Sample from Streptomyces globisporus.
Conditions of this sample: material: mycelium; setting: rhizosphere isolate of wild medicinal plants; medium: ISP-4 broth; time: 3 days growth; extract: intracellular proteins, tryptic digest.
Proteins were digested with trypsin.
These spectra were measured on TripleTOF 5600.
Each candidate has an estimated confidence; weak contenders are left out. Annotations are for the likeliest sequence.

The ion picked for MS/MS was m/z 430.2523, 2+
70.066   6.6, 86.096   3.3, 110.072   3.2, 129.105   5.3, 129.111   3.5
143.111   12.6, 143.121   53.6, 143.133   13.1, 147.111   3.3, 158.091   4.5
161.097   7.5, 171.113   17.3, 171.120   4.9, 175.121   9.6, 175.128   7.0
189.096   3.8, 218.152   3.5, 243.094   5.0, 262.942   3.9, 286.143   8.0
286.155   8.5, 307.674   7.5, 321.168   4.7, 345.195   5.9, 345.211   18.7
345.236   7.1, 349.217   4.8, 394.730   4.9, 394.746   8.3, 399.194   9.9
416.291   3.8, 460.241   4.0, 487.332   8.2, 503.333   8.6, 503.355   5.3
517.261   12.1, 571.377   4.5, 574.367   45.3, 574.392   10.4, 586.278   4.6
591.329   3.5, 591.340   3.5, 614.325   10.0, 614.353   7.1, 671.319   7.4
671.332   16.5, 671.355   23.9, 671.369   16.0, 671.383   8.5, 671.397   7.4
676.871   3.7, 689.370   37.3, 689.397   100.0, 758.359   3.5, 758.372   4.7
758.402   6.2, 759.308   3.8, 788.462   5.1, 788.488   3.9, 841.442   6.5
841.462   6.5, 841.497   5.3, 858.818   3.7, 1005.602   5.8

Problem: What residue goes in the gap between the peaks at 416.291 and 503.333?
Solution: For a gap of 87.042, the match is serine (S), with residue mass 87.032.

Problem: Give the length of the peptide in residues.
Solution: Peptide length = 8 residues.

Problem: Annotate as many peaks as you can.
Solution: y1 +R = 175.121 | y3 +LK = 416.291 | y4 +S = 503.333 | y5 +A = 574.367 | y6 +D = 689.397 | y6++ = 345.195 | y7 +V = 788.462 | y7++ = 394.730 | b2 +AV = 171.113 | b3 +D = 286.143 | y1-NH3 = 158.091 | y6-H2O = 671.383 | imm(L/I) = 86.096

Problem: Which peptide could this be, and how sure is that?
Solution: AVDASLKR
Estimated probability: 99%
Also possible: -

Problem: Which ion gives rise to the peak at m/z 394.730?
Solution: At m/z 394.730 the ion is y7++, which denotes the last 7 residues (VDASLKR), charge 2+.